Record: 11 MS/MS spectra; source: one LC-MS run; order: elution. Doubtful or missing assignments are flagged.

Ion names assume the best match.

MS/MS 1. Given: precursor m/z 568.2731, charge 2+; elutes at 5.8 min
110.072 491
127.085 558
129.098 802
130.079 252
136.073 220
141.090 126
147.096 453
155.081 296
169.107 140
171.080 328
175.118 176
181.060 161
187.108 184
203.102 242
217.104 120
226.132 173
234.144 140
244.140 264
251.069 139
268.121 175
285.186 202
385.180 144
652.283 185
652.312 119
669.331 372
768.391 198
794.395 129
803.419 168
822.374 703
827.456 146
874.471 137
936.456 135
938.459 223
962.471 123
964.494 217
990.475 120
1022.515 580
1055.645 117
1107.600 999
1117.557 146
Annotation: 234.144 = y2; 803.419 = y7; 874.471 = y8
Peptide: NM[Oxidation]ANNIVESK
Reliability: fairly high
Bonds covered: 3 of 9
Order not fixed by the main ion series: N1-M2, N4-E8, S9-K10

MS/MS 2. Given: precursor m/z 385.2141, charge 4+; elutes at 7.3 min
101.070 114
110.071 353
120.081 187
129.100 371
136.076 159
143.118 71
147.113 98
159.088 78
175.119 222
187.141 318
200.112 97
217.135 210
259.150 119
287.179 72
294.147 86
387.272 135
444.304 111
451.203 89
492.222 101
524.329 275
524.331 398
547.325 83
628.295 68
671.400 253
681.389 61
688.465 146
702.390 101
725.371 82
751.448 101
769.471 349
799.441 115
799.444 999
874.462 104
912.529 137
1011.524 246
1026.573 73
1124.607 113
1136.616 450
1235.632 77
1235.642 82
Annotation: 175.119 = y1; 874.462 = y7; 1011.524 = y8; 1124.607 = y9; 1235.632 = b11; 1235.642 = y10-NH3; 101.070 = immonium Q; 110.071 = immonium H
Peptide: TIAQIHEEEALKR
Reliability: fairly high
Bonds covered: 5 of 12
Order not fixed by the main ion series: T1-Q4, E7-L11

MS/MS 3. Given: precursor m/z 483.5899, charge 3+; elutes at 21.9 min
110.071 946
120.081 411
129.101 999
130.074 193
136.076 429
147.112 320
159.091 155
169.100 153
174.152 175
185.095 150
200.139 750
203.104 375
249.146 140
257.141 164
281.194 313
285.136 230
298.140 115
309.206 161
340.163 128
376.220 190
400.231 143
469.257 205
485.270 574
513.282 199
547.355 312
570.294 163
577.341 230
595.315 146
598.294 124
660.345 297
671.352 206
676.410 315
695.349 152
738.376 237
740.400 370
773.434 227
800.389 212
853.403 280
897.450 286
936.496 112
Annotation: 147.112 = y1; 376.220 = y4; 513.282 = y5; 257.141 = y5 2+; 660.345 = y6; 773.434 = y7; 936.496 = b8; 129.101 = y1-H2O; 469.257 = IFHA internal; 110.071 = immonium H; 120.081 = immonium F; 136.076 = immonium Y
Peptide: LPSNTYIFHAGTK
Reliability: fairly high
Bonds covered: 5 of 12
Order not fixed by the main ion series: L1-Y6, A10-T12

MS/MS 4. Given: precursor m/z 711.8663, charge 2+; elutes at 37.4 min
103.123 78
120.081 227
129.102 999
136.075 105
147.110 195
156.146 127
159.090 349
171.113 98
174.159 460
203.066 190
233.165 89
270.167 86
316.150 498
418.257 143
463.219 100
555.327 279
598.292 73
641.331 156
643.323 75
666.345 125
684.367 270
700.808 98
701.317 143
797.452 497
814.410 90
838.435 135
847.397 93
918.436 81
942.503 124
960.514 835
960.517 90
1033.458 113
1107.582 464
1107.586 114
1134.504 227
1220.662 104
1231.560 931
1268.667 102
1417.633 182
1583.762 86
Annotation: 147.110 = y1; 555.327 = y5; 684.367 = y6; 797.452 = y7; 960.514 = y8; 1107.582 = y9; 1220.662 = y10; 203.066 = b2; 316.150 = b3; 463.219 = b4; 129.102 = y1-H2O; 942.503 = y8-H2O; 120.081 = immonium F; 136.075 = immonium Y
Peptide: SDLFYLEHGTLK
Reliability: high
Bonds covered: 7 of 11
Order not fixed by the main ion series: S1-D2, H8-L11

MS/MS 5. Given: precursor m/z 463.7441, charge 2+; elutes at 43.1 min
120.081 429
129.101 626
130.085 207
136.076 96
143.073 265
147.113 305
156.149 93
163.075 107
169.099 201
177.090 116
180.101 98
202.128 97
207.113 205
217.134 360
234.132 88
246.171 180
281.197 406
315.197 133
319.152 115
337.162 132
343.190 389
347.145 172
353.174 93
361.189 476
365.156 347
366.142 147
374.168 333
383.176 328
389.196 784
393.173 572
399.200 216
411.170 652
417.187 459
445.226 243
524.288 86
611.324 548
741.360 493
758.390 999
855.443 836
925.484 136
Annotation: 147.113 = y1; 524.288 = y4; 611.324 = y5; 758.390 = y6; 855.443 = y7; 169.099 = b2; 129.101 = y1-H2O; 130.085 = y1-NH3; 741.360 = y6-NH3; 120.081 = immonium F
Peptide: APFSMFVK
Reliability: high
Bonds covered: 5 of 7
Order not fixed by the main ion series: M5-V7

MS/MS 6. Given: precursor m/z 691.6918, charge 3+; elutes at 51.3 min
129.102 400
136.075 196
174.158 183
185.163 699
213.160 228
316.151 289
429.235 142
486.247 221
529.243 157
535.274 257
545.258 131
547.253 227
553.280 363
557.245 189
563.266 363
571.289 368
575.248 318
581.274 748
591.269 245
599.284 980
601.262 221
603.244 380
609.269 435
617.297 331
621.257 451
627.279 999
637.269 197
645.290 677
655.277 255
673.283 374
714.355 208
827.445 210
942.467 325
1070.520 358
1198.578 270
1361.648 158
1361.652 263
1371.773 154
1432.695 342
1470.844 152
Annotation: 486.247 = y4; 601.262 = y5; 714.355 = y6; 827.445 = y7; 942.467 = y8; 1070.520 = y9; 1198.578 = y10; 1361.648 = y11; 1432.695 = y12; 213.160 = b2; 185.163 = a2; 316.151 = SDL internal; 429.235 = SDLL internal; 136.075 = immonium Y
Peptide: LVSDLLAYQQDLIDSHSR
Reliability: high
Bonds covered: 10 of 17
Order not fixed by the main ion series: L1-V2, S3-L6, S15-R18

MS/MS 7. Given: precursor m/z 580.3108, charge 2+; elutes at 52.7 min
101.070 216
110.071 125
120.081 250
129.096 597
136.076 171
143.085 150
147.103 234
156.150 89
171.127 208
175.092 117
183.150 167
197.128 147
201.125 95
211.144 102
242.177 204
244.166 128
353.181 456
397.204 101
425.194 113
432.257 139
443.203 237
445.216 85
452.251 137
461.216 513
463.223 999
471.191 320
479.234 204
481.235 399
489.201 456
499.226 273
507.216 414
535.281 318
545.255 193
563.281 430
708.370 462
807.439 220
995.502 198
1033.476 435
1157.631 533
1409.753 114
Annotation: 432.257 = y4; 708.370 = y6; 807.439 = y7; 353.181 = b3; 452.251 = b4; 563.281 = b5-H2O; 197.128 = a2; 101.070 = immonium Q; 120.081 = immonium F
Peptide: [Gln->pyro-Glu]-QLQVEFGTVR
Reliability: fairly high
Bonds covered: 3 of 9
Order not fixed by the main ion series: Q1-Q3, E5-F6, G7-R10

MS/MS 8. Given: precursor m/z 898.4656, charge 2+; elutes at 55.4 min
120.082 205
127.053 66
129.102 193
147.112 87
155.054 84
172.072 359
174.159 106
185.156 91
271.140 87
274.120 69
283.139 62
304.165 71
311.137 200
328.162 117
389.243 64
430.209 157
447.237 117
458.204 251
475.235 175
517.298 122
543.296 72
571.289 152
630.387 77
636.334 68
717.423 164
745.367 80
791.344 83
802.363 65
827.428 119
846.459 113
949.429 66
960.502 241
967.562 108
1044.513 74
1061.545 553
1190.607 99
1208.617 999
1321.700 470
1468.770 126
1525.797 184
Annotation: 147.112 = y1; 389.243 = y3; 517.298 = y4; 630.387 = y5; 717.423 = y6; 846.459 = y7; 960.502 = y8; 1061.545 = y9; 1208.617 = y10; 1321.700 = y11; 1468.770 = y12; 1525.797 = y13; 172.072 = b2; 271.140 = b3; 328.162 = b4; 475.235 = b5; 129.102 = y1-H2O; 1044.513 = y9-NH3; 1190.607 = y10-H2O; 311.137 = b4-NH3; 458.204 = b5-NH3; 571.289 = b6-NH3; 447.237 = a5; 304.165 = VGF internal; 120.082 = immonium F
Peptide: GNVGFIFTNESLQEIK
Reliability: high
Bonds covered: 13 of 15
Order not fixed by the main ion series: G1-N2, E14-I15

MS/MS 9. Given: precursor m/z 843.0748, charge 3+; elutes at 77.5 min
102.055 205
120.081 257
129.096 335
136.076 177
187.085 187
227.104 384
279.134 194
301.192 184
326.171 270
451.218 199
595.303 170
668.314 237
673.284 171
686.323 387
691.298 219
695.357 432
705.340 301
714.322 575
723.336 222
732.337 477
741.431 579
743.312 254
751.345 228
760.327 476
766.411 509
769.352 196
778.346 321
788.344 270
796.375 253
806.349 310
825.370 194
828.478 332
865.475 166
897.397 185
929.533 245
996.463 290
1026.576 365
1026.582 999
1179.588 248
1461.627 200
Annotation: 828.478 = y8; 929.533 = y9; 1026.582 = y10; 451.218 = b4; 102.055 = immonium E; 120.081 = immonium F
Peptide: [Gln->pyro-Glu]-QLPEVTEGFASDDEPTSPAELLAK
Reliability: low

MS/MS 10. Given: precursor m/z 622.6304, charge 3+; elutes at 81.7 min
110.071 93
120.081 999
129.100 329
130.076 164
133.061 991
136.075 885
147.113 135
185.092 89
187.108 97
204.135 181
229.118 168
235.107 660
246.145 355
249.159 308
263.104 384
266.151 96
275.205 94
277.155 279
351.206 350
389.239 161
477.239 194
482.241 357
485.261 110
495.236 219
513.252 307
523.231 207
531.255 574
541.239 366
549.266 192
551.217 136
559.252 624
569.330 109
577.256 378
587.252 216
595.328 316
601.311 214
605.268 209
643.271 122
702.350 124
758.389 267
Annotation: 147.113 = y1; 204.135 = y2; 351.206 = y3; 482.241 = y4; 595.328 = y5; 758.389 = y6; 263.104 = b2; 187.108 = y2-NH3; 643.271 = b6-NH3; 235.107 = a2; 120.081 = immonium F; 136.075 = immonium Y
Peptide: FDNPSVVSDFYLMFGK
Reliability: fairly high
Bonds covered: 7 of 15
Order not fixed by the main ion series: F1-D2, N3-F10

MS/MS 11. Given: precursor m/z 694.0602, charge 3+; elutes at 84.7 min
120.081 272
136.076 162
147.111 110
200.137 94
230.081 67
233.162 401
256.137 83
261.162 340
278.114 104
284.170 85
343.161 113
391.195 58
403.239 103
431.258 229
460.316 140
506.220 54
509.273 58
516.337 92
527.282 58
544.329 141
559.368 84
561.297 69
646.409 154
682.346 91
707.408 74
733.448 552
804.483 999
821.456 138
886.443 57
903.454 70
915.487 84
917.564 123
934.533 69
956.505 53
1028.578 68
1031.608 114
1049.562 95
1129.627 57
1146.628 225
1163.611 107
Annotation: 147.111 = y1; 460.316 = y4; 646.409 = y6; 733.448 = y7; 804.483 = y8; 917.564 = y9; 1031.608 = y10; 1146.628 = y11; 261.162 = b2; 431.258 = b4; 707.408 = b6; 821.456 = b7; 934.533 = b8; 1049.562 = b9; 1163.611 = b10; 1129.627 = y11-NH3; 233.162 = a2; 278.114 = YN internal; 343.161 = NID internal; 391.195 = IYN internal; 506.220 = YNID internal; 120.081 = immonium F; 136.076 = immonium Y
Peptide: IFIGIYNIDNIASSVSIIK
Reliability: high
Bonds covered: 12 of 18
Order not fixed by the main ion series: I1-F2, I3-G4, I5-Y6, S14-V15, S16-I18

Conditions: Enzyme used for proteolysis: trypsin.